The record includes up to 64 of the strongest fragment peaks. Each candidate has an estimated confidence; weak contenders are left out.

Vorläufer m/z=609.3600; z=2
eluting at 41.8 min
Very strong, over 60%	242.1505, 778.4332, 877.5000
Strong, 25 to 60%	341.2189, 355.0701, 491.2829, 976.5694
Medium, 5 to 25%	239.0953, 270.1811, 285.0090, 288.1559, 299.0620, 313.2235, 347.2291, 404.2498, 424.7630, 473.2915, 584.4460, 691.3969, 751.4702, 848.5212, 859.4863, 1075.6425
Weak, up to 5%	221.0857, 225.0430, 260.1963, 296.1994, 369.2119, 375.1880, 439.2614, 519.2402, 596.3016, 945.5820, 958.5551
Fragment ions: 242.1505 (b3), 260.1963 (y2), 270.1811 (internal-AVV), 288.1559 (internal-SK[Lactyl]), 313.2235 (a4), 341.2189 (b4), 347.2291 (y3), 375.1880 (internal-SK[Lactyl]S), 404.2498 (y4), 491.2829 (y5), 691.3969 (y6), 778.4332 (y7), 859.4863 (y8-H2O), 877.5000 (y8), 958.5551 (y9-H2O), 976.5694 (y9), 1075.6425 (y10)
Hits:
#1 AAVVVSK[Lactyl]SGSLK	fairly high
Modifications: lactylation on K7; Molecular formula: C53H96N14O18; Precursor error: +2.3 ppm; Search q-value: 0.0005; Organism: Homo sapiens

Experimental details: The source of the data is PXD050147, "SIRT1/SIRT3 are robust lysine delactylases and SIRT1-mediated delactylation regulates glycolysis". The sample material stems from Homo sapiens. Recorded for this sample: strain: HepG2; material: cells; health: hepatoblastoma; genotype: wild type; extract: lysine lactylation peptide enrichment (pan anti-Kla). Protein digestion was performed with trypsin. The instrument was Q Exactive HF, and the fragmentation method was HCD.